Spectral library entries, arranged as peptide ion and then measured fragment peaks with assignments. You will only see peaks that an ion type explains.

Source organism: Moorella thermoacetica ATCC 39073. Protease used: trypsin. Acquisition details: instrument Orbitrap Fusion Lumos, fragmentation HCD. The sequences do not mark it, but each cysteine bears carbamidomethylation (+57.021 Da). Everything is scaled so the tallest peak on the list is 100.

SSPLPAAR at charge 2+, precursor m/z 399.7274
147.077|12 <a2>
158.093|15 <y1-NH3>
169.098|3 <internal PA>
175.072|6 <b2>
175.119|36 <y1>
183.149|38 <internal PL-CO>
207.627|10 <y4++>
211.144|11 <internal PL>
229.130|8 <y2-NH3>
240.134|4 <internal PAA>
246.156|4 <y2>
254.114|4 <b3-H2O>
317.192|3 <y3>
397.220|10 <y4-NH3>
414.246|100 <y4>
527.330|11 <y5>
624.384|36 <y6>
Confidence in the match: confident